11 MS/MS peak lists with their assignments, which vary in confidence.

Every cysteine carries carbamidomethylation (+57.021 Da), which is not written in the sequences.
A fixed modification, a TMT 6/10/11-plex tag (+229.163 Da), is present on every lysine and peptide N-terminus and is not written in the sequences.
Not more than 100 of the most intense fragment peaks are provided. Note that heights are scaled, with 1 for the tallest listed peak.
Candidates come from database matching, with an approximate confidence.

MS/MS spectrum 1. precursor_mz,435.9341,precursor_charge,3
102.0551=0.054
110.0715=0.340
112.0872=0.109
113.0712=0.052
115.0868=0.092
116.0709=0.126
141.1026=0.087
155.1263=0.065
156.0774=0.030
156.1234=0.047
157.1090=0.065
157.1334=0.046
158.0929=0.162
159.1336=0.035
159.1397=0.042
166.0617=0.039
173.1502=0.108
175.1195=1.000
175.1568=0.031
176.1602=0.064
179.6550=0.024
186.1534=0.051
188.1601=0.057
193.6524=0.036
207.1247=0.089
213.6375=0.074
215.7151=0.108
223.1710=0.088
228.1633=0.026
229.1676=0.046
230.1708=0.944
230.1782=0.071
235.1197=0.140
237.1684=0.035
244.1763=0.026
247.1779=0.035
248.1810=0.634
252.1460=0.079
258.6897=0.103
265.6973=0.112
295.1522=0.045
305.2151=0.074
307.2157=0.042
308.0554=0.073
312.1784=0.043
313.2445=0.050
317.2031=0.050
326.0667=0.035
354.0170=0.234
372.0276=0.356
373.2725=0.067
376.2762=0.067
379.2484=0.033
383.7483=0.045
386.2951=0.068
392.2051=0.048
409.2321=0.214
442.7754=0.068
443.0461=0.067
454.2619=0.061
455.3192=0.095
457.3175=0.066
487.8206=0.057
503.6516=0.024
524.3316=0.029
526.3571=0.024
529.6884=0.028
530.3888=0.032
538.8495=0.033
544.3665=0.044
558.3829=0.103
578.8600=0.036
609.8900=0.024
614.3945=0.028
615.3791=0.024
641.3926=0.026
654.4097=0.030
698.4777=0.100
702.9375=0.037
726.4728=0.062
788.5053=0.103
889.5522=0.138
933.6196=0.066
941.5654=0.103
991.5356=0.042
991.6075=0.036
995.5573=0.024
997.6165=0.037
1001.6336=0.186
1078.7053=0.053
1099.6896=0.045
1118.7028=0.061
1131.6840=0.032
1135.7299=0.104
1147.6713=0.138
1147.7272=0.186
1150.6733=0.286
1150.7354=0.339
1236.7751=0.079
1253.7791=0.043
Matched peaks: 175.1195 = y_1 +R | 317.2031 = b_1 +S | 788.5053 = b_3 +KN | 889.5522 = b_4 +T | 1131.6840 = b_6 +LE | 157.1090 = y_1-H2O | 158.0929 = y_1-NH3 | 102.0551 = imm(E) | 112.0872 = imm(R-NH3) | 230.1708 = cleaved tag
Match: SKNTLER
Posterior probability: 30%

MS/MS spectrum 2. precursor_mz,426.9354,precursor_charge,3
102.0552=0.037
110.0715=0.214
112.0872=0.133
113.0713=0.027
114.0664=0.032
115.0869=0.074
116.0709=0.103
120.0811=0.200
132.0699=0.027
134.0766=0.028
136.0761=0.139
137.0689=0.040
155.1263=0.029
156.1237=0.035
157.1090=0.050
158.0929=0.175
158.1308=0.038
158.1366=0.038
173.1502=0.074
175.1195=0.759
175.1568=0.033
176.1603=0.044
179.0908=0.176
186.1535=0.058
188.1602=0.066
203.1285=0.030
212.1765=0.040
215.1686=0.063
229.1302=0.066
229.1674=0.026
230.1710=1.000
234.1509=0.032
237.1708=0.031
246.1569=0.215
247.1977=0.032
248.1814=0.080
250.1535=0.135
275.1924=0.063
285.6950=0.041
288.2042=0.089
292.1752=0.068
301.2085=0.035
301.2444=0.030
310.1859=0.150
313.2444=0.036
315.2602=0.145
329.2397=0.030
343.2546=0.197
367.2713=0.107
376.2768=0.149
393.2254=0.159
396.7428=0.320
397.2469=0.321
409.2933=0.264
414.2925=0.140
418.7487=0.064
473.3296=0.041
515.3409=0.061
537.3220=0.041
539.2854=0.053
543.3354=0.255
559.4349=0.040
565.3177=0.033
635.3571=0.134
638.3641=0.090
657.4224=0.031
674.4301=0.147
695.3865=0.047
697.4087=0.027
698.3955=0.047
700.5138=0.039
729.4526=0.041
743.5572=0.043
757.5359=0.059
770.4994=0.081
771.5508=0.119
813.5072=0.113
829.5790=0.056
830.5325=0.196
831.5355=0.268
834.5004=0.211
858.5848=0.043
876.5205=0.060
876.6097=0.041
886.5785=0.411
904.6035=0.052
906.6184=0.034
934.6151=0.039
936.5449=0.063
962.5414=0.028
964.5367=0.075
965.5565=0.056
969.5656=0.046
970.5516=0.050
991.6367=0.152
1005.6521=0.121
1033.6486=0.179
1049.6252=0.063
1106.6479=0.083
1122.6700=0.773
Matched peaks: 175.1195 = y_1 +R | 246.1569 = y_2 +A | 393.2254 = y_3 +F | 936.5449 = y_6 +AKD | 343.2546 = b_1 +L | 414.2925 = b_2 +A | 771.5508 = b_3 +K | 886.5785 = b_4 +D | 1033.6486 = b_5 +F | 157.1090 = y_1-H2O | 158.0929 = y_1-NH3 | 229.1302 = y_2-NH3 | 315.2602 = a_1 | 743.5572 = a_3 | 858.5848 = a_4 | 1005.6521 = a_5 | 112.0872 = imm(R-NH3) | 120.0811 = imm(F) | 230.1710 = cleaved tag
Match: LAKDFAR
Posterior probability: 85%

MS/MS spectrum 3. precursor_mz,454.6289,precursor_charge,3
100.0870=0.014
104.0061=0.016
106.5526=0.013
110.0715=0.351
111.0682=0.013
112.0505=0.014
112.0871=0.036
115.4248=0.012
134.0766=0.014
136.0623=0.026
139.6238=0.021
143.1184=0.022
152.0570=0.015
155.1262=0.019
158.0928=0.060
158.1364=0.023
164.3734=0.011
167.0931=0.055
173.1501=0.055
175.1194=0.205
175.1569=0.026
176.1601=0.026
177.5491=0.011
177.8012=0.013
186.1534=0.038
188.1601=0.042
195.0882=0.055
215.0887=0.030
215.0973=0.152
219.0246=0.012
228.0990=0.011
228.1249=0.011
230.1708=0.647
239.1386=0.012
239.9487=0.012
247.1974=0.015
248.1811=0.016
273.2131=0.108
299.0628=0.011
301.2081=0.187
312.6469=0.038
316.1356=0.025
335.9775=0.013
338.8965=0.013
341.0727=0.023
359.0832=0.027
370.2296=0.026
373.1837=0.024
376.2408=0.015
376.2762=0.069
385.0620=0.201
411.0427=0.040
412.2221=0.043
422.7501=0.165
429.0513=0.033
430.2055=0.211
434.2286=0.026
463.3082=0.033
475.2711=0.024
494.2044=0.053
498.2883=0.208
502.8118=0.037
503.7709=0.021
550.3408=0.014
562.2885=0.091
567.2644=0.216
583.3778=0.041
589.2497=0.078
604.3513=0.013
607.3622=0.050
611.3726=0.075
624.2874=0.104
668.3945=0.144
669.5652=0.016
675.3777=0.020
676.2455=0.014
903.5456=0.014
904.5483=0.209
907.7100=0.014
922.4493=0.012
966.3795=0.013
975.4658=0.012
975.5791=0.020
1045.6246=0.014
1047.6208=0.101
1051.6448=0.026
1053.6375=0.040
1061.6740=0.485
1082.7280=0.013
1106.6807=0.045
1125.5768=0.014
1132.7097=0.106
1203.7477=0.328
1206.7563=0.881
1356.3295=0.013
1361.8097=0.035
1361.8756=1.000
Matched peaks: 376.2762 = y_1 +K | 463.3082 = y_2 +S | 550.3408 = y_3 +S | 607.3622 = y_4 +G | 1061.6740 = y_6 +PK | 301.2081 = b_1 +A | 273.2131 = a_1 | 1361.8756 = p | 230.1708 = cleaved tag
Match: APKGSSK
Posterior probability: 80%

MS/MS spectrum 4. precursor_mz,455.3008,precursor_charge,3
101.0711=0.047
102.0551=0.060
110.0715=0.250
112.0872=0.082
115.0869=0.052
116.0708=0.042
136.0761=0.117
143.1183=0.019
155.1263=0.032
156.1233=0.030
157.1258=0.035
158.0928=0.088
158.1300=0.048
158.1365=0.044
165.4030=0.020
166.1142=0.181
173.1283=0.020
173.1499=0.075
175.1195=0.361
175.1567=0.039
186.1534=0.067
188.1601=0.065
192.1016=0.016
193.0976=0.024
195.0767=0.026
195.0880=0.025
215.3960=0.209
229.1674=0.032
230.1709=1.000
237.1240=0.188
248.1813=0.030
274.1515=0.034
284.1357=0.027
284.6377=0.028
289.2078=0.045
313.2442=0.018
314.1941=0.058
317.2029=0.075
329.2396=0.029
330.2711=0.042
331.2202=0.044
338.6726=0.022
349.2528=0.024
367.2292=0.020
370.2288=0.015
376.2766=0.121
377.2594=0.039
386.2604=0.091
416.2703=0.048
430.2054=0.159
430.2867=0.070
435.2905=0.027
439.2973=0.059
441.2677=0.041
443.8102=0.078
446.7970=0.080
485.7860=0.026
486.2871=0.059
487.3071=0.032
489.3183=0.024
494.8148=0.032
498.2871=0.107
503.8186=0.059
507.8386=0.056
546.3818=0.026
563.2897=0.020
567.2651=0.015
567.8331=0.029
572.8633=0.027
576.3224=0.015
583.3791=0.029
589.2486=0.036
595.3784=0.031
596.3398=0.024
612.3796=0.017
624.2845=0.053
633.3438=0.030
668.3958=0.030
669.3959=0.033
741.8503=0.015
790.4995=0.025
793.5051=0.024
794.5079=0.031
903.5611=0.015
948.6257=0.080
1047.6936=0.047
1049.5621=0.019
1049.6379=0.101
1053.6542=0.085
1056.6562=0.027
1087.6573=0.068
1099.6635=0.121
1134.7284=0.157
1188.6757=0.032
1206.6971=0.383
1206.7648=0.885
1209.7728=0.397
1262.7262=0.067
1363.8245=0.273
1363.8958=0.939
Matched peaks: 376.2766 = y_1 +K | 439.2973 = y_4++ +GSK | 948.6257 = y_5 +A | 1047.6936 = y_6 +V | 317.2029 = b_1 +S | 416.2703 = b_2 +V | 487.3071 = b_3 +A | 494.8148 = b_6++ +GSK | 289.2078 = a_1 | 1363.8958 = p | 230.1709 = cleaved tag
Match: SVAGSKK
Posterior probability: 30%

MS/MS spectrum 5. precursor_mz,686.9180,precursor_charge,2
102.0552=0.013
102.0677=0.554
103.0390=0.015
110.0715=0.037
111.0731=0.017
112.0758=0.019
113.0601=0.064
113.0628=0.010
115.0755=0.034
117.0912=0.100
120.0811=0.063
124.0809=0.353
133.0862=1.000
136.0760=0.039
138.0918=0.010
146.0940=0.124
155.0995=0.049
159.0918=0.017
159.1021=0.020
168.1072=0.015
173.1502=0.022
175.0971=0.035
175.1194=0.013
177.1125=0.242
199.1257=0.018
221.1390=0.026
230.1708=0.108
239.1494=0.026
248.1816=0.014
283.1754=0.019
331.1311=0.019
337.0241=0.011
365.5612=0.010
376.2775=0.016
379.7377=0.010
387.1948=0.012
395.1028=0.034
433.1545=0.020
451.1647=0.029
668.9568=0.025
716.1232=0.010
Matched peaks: none
Match: none found

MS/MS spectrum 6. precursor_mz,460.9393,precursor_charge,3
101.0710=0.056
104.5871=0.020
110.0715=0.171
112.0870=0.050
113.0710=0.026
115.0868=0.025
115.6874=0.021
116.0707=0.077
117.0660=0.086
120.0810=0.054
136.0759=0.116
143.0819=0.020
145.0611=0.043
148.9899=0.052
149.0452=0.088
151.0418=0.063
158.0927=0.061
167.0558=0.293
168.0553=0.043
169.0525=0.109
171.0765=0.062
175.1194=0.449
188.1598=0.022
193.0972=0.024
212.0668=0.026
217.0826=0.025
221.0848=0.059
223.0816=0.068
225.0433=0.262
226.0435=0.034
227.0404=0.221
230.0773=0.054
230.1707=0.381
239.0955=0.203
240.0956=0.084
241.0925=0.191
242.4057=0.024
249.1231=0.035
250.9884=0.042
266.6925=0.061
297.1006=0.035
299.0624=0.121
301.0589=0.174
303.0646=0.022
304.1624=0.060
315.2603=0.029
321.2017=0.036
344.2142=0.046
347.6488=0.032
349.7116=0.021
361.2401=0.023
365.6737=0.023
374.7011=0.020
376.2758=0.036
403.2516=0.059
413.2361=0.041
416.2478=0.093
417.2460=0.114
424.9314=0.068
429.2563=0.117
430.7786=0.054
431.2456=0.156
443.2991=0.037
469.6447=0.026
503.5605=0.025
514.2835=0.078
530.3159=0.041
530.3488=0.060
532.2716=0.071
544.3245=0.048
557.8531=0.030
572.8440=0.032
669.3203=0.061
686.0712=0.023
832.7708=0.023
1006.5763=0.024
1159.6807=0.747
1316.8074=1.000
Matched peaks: none
Match: unidentified

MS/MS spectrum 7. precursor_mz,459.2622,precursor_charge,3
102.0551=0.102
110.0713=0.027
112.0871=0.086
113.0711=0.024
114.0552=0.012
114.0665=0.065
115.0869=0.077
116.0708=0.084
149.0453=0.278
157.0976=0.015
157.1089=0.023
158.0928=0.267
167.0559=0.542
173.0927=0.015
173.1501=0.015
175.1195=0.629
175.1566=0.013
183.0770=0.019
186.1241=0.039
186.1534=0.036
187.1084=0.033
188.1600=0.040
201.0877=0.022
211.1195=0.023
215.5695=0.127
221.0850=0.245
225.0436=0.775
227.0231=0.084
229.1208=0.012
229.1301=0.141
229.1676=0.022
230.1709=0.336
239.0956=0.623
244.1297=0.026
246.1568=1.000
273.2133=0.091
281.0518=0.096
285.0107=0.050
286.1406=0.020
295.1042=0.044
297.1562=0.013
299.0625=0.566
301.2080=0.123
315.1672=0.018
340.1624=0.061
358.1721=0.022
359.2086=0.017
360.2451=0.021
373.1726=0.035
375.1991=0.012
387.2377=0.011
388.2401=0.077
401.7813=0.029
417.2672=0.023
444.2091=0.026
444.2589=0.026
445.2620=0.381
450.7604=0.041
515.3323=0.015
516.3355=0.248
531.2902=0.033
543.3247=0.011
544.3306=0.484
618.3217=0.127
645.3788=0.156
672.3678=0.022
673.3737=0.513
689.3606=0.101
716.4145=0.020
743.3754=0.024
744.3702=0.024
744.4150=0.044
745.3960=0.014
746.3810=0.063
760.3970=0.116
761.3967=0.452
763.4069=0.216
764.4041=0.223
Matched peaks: none
Match: none found

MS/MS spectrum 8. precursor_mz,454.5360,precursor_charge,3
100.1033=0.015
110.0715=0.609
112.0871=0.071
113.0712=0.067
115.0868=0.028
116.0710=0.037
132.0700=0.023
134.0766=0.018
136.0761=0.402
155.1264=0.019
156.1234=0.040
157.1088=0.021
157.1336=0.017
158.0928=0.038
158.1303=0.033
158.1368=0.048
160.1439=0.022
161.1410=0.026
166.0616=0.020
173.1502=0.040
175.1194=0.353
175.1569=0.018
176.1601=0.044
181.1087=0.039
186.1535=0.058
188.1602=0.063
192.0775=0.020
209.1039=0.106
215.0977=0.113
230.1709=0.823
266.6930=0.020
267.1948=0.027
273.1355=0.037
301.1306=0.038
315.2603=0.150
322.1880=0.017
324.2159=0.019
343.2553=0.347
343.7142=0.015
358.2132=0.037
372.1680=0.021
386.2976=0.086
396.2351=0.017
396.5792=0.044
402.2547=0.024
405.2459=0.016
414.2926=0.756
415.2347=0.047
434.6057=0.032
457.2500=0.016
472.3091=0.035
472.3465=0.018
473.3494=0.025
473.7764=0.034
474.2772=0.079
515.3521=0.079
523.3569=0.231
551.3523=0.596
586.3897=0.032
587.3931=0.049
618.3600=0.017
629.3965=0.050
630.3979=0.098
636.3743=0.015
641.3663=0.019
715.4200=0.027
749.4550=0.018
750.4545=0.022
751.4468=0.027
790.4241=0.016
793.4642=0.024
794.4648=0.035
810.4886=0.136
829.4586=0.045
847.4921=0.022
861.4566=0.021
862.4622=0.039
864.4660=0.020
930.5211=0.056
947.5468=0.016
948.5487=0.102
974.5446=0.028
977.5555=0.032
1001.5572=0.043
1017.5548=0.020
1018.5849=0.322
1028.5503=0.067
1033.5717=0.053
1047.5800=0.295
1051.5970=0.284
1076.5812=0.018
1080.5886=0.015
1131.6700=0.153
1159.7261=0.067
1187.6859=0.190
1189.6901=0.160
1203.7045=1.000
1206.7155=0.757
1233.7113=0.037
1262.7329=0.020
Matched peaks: none
Match: not identified

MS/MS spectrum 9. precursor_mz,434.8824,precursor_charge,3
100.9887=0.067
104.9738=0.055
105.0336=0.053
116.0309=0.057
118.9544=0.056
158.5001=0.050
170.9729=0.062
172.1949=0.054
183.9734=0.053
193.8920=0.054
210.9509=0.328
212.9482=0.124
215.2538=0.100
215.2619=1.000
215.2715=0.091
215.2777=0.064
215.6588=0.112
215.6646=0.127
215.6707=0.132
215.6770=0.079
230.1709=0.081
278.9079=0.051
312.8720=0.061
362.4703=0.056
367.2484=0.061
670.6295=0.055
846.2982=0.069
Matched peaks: none
Match: none found

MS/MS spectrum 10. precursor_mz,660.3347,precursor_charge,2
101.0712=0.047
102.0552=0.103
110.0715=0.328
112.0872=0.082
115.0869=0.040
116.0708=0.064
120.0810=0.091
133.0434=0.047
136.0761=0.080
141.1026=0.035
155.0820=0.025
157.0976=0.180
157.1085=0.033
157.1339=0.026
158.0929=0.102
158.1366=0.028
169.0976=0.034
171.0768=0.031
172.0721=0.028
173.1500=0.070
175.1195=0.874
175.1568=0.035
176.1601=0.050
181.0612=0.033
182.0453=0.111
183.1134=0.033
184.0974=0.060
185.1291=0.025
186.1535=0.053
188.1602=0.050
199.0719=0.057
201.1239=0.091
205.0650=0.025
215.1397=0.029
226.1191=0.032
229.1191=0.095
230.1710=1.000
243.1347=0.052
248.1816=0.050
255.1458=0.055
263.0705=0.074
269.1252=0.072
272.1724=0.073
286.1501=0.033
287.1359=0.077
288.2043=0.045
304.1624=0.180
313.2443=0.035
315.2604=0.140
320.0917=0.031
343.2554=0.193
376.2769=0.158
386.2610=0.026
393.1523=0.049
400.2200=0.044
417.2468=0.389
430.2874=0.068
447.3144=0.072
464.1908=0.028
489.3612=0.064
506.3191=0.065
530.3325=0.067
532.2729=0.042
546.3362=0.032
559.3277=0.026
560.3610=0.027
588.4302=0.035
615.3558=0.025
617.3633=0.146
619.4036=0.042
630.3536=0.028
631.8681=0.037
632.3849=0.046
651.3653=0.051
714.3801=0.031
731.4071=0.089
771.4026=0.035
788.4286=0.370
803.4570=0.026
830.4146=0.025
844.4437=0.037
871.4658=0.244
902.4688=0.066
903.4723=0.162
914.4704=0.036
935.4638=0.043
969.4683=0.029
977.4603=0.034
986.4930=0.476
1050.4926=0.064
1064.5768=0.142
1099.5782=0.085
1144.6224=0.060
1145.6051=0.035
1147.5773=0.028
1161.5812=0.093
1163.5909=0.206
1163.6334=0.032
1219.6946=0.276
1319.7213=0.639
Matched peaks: none
Match: no reliable match

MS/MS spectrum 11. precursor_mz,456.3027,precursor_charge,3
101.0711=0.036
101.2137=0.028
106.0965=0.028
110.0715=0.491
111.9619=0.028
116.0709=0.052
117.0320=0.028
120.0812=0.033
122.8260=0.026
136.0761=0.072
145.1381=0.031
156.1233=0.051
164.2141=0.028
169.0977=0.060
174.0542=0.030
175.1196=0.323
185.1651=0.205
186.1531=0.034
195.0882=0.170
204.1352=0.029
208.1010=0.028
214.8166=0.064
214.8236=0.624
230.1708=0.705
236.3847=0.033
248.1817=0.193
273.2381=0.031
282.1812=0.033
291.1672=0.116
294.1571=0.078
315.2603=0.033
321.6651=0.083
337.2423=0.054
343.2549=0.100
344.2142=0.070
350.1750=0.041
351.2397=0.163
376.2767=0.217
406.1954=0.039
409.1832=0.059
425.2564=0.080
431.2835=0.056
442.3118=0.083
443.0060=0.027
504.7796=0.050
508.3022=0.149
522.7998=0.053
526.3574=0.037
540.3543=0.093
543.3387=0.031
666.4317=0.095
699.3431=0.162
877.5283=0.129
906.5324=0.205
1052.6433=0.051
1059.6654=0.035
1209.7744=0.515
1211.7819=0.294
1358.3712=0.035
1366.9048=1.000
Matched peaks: 175.1196 = y_1 +R | 666.4317 = y_6 | 344.2142 = b_1 +N | 351.2397 = b_2++ +K | 540.3543 = b_6++ | 1366.9048 = p | 230.1708 = cleaved tag
Match: NKPIPALR
Posterior probability: 35%

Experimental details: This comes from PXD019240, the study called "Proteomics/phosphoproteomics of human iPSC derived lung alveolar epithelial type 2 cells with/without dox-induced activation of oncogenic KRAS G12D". Species of origin: Homo sapiens. Proteins were subjected to digestion with trypsin. Analysis was carried out on Q Exactive HF-X. Fragments with a clear isotope pattern were recalculated as singly charged ions.